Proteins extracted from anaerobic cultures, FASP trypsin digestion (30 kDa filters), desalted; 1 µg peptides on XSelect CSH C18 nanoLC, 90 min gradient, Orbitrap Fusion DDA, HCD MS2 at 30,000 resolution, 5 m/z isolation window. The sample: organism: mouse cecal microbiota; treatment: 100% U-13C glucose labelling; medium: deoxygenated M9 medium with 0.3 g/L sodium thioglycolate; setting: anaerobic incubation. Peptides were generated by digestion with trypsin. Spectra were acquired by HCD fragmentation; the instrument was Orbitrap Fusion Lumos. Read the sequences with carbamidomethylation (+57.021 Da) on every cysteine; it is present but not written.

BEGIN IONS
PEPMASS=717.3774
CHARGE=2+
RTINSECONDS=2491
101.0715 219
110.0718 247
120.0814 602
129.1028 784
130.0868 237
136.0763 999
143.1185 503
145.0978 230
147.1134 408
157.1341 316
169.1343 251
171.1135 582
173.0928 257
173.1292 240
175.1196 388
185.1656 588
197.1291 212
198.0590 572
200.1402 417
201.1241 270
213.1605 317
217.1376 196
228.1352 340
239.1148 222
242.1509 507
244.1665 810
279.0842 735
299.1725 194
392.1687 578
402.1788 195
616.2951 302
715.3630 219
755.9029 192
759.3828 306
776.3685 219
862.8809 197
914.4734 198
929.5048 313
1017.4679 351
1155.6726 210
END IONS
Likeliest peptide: M[+15.9949]MLLQQGTSALPK (prob. 55%) / MM[+15.9949]LLQQGTSALPK (prob. 35%)
Assigned peaks, taking the likeliest candidate: 147.1134: y1 | 244.1665: y2 | 929.5048: y9 | 1155.6726: y11 | 279.0842: b2 | 392.1687: b3 | 129.1028: y1-H2O | 130.0868: y1-NH3 | 101.0715: immonium Q